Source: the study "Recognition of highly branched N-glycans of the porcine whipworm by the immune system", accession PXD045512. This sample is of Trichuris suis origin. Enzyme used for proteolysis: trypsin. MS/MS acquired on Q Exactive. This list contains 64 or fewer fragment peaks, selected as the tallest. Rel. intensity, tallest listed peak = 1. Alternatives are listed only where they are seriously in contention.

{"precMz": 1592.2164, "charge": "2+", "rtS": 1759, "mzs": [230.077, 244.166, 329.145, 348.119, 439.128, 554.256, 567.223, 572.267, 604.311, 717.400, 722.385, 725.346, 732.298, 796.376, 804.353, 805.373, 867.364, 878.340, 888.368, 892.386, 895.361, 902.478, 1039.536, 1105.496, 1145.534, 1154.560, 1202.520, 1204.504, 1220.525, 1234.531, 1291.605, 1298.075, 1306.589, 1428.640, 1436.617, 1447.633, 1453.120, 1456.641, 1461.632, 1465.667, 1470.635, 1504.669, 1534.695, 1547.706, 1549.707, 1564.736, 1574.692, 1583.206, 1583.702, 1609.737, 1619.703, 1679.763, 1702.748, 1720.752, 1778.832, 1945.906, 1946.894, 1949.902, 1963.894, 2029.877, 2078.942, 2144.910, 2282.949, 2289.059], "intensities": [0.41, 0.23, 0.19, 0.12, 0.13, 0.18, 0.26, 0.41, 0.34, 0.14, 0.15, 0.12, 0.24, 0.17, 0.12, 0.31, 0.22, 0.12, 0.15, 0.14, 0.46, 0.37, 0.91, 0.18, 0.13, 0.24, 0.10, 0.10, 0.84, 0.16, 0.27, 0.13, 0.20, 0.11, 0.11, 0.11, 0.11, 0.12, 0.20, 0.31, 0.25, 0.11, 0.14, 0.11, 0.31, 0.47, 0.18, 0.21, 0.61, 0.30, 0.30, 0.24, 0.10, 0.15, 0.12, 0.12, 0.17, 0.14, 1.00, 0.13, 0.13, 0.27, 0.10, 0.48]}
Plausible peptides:
1. DNVKDC(cam)YPLDGQVDVC(pam)HDHGQIC(cam)SLPK - favoured
Measured neutral mass: 3182.418 Da
Annotated peaks: 1963.894 y17; 1039.536 y9; 1220.525 b10; 1583.702 precursor-NH3(2+); 2289.059 y20; 1564.736 y13; 895.361 b7; 230.077 b2; 572.267 b5; 902.478 y8; 604.311 y5; 1465.667 y12; 1619.703 b14; 2144.910 b18; 567.223 internal KDC(cam)Y; 1470.635 b25(2+); 732.298 b6; 1679.763 y14; 1154.560 y10; 244.166 y2; 867.364 a7; 1583.206 precursor-H2O(2+); 1306.589 y22(2+); 1461.632 b25-H2O(2+); 329.145 b3; 1105.496 b9; 554.256 b5-H2O; 1946.894 y17-NH3; 717.400 y6; 1534.695 y26(2+); 439.128 internal DC(cam)Y; 2078.942 y18; 2029.877 b17; 1298.075 y22-NH3(2+); 878.340 b7-NH3; 1778.832 y15; 1945.906 y17-H2O; 1504.669 b13; 1547.706 y13-NH3; 1202.520 b10-H2O